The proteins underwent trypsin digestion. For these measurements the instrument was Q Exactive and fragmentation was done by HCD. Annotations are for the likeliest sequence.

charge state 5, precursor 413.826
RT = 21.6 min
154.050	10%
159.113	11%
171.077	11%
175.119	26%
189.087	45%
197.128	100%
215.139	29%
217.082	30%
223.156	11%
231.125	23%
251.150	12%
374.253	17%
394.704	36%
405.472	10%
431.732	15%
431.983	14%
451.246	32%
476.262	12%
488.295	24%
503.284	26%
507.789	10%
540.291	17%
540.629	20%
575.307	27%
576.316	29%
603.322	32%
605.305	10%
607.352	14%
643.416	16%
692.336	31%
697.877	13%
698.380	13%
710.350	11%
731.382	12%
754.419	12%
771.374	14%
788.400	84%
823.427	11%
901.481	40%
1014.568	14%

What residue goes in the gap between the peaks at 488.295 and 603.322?
Between the peaks lies a gap of 115.027, matching aspartate (D), for which the residue mass is 115.027.

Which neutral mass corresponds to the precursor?
The value is 2064.094 Da, the product of (m/z − 1.00728) and 5.

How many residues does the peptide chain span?
The peptide is 18 residues long.

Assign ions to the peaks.
175.12 -> y1+, 189.09 -> int SE-CO, 215.14 -> a2+, 217.08 -> int SE, 223.16 -> int HI-CO, 251.15 -> int HI, 374.25 -> y3+, 394.70 -> y7++, 451.25 -> y8++, 488.30 -> y4+, 503.28 -> y13+++, 507.79 -> y9++, 575.31 -> y15+++, 576.32 -> y10++, 603.32 -> y5+, 697.88 -> y12++, 698.38 -> y12++ isotope, 731.38 -> y6+, 754.42 -> y13++, 771.37 -> y7-NH3+, 788.40 -> y7+, 901.48 -> y8+, 1014.57 -> y9+

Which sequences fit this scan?
EIVSELDKHIIGQDNAKR (0.99)

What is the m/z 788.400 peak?
Ion: y7+. m/z: 788.400. Corresponds to the last 7 residues (GQDNAKR), charge 1+.

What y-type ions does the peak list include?
y1, y3, y4, y5, y6, y7, y8, y9, y10, y12, y13 and y15.